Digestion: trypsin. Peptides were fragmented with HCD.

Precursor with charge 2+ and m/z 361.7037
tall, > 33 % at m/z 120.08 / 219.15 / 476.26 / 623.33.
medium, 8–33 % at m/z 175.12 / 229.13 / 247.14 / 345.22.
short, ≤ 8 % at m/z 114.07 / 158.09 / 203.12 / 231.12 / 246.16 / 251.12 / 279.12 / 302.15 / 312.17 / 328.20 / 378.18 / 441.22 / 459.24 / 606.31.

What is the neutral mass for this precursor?
721.393 Da, found by subtracting 1.00728 from the m/z and multiplying the difference by 2.

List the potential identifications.
1) VFMVAR 0.99

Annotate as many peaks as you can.
mz,ion
175.12,y1
246.16,y2
345.22,y3
476.26,y4
623.33,y5
312.17,y5 2+
247.14,b2
378.18,b3
158.09,y1-NH3
328.20,y3-NH3
606.31,y5-NH3
459.24,b4-H2O
219.15,a2
203.12,MV-CO internal
231.12,MV internal
251.12,FM-CO internal
279.12,FM internal
302.15,MVA internal
120.08,imm(F)

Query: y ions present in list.
y1, y2, y3, y4 and y5.

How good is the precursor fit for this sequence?
Calculation gives m/z 361.7045, hence an error of -2.3 ppm.

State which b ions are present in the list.
b2 and b3.

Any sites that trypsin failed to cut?
None.